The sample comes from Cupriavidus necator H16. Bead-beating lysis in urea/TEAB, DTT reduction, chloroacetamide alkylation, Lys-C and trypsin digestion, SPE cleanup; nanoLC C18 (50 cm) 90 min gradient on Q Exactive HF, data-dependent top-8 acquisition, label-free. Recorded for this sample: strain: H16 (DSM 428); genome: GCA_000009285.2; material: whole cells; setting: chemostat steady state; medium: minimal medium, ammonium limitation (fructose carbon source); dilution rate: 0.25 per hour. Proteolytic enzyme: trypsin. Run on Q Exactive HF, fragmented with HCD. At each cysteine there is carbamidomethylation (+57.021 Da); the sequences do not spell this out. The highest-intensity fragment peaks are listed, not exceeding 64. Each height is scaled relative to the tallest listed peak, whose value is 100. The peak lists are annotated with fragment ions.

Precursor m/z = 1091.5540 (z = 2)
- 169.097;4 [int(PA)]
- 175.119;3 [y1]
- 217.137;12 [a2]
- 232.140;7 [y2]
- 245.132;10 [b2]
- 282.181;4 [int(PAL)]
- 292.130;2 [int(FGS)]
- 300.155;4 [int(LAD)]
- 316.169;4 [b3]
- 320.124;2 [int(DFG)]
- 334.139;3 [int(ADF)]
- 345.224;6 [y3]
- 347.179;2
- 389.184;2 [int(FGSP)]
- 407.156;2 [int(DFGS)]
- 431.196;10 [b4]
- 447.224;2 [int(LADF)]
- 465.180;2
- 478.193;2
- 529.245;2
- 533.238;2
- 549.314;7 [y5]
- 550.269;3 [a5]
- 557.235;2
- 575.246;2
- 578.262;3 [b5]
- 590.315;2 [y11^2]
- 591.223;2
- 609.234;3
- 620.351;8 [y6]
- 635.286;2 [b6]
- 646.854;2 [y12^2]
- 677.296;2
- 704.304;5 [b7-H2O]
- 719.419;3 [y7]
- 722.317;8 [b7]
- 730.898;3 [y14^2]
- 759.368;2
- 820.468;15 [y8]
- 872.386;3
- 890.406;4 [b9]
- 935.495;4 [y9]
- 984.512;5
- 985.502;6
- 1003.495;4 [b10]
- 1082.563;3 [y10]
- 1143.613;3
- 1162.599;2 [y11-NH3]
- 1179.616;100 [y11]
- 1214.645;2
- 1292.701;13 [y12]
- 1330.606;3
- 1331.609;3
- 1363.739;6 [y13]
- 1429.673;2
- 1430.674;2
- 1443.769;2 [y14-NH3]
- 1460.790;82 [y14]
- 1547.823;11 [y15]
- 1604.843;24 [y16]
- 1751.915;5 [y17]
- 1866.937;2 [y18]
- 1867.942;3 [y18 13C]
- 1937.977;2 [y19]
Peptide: MLADFGSPALPFDTVAGFIGR - 99%
Elemental formula: C101H152N24O28S | Mass error: +0.3 ppm | Neutral mass: 2181.093 Da | Stretches of unproven order: M1-L2, G17-F18